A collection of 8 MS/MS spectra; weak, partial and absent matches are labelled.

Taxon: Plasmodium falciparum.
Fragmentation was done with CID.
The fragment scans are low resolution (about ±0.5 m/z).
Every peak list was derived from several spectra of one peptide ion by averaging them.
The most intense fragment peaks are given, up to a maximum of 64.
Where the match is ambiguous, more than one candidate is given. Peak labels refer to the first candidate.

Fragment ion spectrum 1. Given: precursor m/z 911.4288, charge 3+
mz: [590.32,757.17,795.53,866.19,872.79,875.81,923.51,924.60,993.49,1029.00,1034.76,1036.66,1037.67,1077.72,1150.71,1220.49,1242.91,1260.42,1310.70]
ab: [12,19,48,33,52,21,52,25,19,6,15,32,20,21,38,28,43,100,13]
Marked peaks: 795.53 [y7]; 923.51 [y8]; 1036.66 [y9]; 1150.71 [y10]; 1310.70 [y11]; 1260.42 [y22^2]; 757.17 [y13^2 or y20^3]; 924.60 [y8+i]; 1037.67 [y9+i]
Interpretation: NVSYEEGKELADSC[Carbamidomethyl]NIQFLETSAK
Match probability: 90%
Bonds covered: 6 of 23

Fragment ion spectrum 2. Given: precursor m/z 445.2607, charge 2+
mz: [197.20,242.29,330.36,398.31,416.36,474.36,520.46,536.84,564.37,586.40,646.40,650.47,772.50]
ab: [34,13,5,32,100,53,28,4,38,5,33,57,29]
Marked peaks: 416.36 [y4]; 474.36 [b5]; 646.40 [b7]; 772.50 [y8-18]; 242.29 [a3]
Interpretation: VGLGFATPK
Match probability: 90%
Bonds covered: 2 of 8

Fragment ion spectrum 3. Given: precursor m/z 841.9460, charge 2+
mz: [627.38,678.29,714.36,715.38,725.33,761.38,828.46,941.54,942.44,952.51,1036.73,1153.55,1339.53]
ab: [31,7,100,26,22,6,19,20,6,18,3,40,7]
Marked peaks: 627.38 [y5]; 714.36 [y6]; 1153.55 [y10]; 1339.53 [y12]; 725.33 [b7-18]; 952.51 [b9-17]; 828.46 [a8]; 941.54 [a9]; 715.38 [y6+i]
Interpretation: TIESVNVIISTYTDK
Match probability: 90%
Bonds covered: 4 of 14

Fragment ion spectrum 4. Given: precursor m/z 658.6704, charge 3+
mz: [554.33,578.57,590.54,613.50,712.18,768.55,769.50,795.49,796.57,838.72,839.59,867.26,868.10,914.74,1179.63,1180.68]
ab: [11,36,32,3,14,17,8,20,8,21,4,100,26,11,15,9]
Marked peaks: 1179.63 [y10]; 590.54 [y10^2]; 838.72 [y14^2]; 867.26 [y15^2]; 578.57 [y15^3]; 795.49 [b7]; 712.18 [b13^2]; 914.74 [b16^2]; 768.55 [y6 or b14^2]; 796.57 [b7+i]; 1180.68 [y10+i]
Interpretation: IQGPHYVPGEKTDLYEK
Match probability: 90%
Bonds covered: 5 of 16

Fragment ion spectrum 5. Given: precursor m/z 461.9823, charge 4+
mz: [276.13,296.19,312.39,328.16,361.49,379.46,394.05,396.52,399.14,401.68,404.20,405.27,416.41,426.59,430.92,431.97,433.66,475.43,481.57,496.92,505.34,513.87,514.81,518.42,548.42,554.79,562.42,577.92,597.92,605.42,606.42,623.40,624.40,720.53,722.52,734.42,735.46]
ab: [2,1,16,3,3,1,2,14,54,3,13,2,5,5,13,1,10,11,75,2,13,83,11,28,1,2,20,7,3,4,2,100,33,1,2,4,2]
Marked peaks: 623.40 [y5]; 312.39 [y5^2]; 481.57 [y13^3]; 577.92 [y15^3]; 404.20 [b3]; 513.87 [b9^2]; 562.42 [b10^2]; 605.42 [y5-18]; 405.27 [b3+i]; 606.42 [y5-18+i]; 624.40 [y5+i]
Interpretation: NC[Carbamidomethyl]EPGEKPNPVPTHLR
Match probability: 90%
Bonds covered: 5 of 15

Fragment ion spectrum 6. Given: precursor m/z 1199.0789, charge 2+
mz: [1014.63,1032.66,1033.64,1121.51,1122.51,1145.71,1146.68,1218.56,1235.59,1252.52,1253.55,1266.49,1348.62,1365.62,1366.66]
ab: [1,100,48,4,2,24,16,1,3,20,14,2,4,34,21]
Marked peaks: 1032.66 [y8]; 1145.71 [y9]; 1252.52 [b10]; 1365.62 [b11]; 1014.63 [y8-18]; 1121.51 [b9-18]; 1235.59 [b10-17]; 1348.62 [b11-17]; 1033.64 [y8+i]; 1122.51 [b9-18+i]; 1146.68 [y9+i]; 1253.55 [b10+i]; 1366.66 [b11+i]
Interpretation: VFIMDDC[Carbamidomethyl]EEIIPEWLNFVK
Match probability: 60%

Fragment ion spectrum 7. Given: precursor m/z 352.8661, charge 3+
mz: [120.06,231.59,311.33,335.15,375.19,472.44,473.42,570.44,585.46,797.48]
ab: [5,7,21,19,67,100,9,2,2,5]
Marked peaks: 375.19 [y3]; 311.33 [y5^2]; 472.44 [y8^2]; 120.06 [immonium F]
Interpretation: LNHAVFIDK
Match probability: 90%
Bonds covered: 3 of 8

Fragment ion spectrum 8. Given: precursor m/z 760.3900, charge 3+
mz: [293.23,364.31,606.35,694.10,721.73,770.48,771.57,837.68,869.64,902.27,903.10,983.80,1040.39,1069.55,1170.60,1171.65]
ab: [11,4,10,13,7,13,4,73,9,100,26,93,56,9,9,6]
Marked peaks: 770.48 [y6]; 869.64 [y7]; 1069.55 [y9]; 837.68 [y15^2]; 902.27 [y16^2]; 983.80 [y17^2]; 1040.39 [y18^2]; 694.10 [y18^3]; 606.35 [b5]; 771.57 [y6+i]
Interpretation: ISLYESLTGFVAEVTHLDER
Match probability: 90%
Bonds covered: 7 of 19